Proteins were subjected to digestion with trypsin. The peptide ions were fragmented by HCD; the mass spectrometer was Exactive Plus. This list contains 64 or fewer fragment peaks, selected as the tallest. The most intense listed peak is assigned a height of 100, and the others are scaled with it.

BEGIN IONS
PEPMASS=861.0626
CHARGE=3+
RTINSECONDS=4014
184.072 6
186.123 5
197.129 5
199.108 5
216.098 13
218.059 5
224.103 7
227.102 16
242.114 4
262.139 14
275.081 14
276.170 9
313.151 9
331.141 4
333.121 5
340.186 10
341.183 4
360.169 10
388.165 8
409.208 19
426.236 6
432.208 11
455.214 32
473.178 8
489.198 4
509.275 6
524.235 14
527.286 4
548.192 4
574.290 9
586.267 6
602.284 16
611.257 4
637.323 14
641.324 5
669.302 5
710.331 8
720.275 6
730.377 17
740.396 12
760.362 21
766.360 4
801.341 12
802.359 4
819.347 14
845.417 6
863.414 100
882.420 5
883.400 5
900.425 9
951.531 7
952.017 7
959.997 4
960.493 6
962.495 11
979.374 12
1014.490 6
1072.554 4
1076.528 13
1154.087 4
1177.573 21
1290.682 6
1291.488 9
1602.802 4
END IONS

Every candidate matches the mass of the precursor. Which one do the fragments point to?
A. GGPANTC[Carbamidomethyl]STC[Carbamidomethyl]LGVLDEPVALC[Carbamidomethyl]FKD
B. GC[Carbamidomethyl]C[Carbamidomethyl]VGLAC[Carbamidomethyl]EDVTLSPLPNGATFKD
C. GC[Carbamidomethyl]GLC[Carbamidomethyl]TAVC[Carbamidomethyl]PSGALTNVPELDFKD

Best fit: C

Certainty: 0.99
Annotated peaks:
| m/z | ion |
|---|---|
| 197.129 | int VP |
| 199.108 | int PE-CO |
| 216.098 | int TN |
| 218.059 | b2 |
| 224.103 | int PSG-H2O |
| 227.102 | int PE |
| 242.114 | int PSG |
| 262.139 | y2 |
| 275.081 | b3 |
| 276.170 | int FK |
| 313.151 | int PSGA |
| 331.141 | int C[Carbamidomethyl]GL |
| 333.121 | int C[Carbamidomethyl]TA |
| 340.186 | int PEL |
| 360.169 | a4 |
| 388.165 | b4 |
| 409.208 | y3 |
| 426.236 | int PSGAL |
| 432.208 | y7 2+ |
| 455.214 | int PELD |
| 524.235 | y4 |
| 527.286 | int PSGALT |
| 548.192 | b5 |
| 602.284 | int PELDF |
| 637.323 | y5 |
| 720.275 | b7 |
| 730.377 | int PELDFK |
| 766.360 | y6 |
| 801.341 | b8-H2O |
| 819.347 | b8 |
| 863.414 | y7 |
| 962.495 | y8 |
| 979.374 | b9 |
| 1076.528 | y9 |
| 1177.573 | y10 |
| 1602.802 | y15 |